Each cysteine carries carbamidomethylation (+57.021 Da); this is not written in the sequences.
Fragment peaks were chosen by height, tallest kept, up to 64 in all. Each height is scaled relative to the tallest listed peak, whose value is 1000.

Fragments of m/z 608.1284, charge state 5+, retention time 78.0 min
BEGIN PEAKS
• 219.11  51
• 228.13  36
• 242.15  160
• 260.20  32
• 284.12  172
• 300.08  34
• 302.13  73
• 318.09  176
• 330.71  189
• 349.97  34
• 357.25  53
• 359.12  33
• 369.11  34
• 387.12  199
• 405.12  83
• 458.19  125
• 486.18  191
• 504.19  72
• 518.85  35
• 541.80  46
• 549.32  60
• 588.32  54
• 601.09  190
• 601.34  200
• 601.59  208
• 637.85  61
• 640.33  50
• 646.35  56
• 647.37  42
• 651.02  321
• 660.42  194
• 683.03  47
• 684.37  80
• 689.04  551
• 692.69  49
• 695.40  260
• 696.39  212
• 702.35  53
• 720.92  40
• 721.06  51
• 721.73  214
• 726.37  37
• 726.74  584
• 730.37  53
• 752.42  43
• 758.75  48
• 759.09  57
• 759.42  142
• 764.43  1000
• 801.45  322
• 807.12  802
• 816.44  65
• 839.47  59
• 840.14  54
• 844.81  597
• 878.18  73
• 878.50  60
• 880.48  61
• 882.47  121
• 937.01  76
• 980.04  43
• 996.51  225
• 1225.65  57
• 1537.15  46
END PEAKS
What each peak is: y2 260.20, y3 357.25, y5 660.42, y5++ 330.71, y16+++ 689.04, y17+++ 726.74, y18+++ 764.43, y19+++ 807.12, y20+++ 844.81, b3 318.09, b4 405.12, b5 504.19, b3-H2O 300.08, b4-H2O 387.12, b5-H2O 486.18, int. LN 228.13, int. IQ 242.15, int. DSV-H2O 284.12, int. DSV 302.13
Hits:
* SDDSVIQLLNPNRQTIYFRDFRPLK picked at isotope +1 0.90
Modifications: none; Theoretical neutral mass: 3034.5989 Da; From protein: Cell adhesion molecule 1 (CADM1, Q9BY67); Protein positions: 69-93; Protein's organism: Homo sapiens; Order not shown by the fragments: S1-D3, N10-D20, F21-R22, L24-K25

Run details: organism=Homo sapiens. Sample details: strain: U2OS; treatment: untreated; time: 0 h; extract: His10-SUMO-2 conjugate purification (denaturing). The proteins were cleaved with trypsin. MS2 fragmentation method: HCD.